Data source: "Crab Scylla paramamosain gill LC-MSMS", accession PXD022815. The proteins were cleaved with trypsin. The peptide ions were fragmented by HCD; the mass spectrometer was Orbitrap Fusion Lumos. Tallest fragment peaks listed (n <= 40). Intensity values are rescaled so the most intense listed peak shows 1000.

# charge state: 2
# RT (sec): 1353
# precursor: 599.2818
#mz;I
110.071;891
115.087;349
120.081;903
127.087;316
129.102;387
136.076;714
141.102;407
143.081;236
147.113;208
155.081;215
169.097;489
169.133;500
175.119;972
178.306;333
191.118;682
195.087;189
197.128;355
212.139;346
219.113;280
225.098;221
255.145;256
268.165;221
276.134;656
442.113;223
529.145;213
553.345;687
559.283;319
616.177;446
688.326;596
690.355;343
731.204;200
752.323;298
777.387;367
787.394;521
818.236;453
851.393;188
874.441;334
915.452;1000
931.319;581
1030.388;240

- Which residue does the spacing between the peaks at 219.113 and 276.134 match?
  The gap equals 57.021 and corresponds to glycine (G), which has a residue mass of 57.021.

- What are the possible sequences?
  AFGAVEVM(+15.99)SDR, 0.99

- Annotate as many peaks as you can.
  120.081 immonium F
175.119 y1
191.118 a2
219.113 b2
276.134 b3
559.283 y5-CH4SO
688.326 y6-CH4SO
752.323 y6
787.394 y7-CH4SO
851.393 y7
915.452 y9-CH4SO

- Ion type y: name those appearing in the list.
  y1, y6 and y7.

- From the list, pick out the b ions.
  b2 and b3.

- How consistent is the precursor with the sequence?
  Calc. m/z 599.2821, error -0.4 ppm.

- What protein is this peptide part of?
  Peptidase C1A papain C-terminal domain-containing protein (O3P69_019610, A0AAW0SYC0), residues 112 to 122.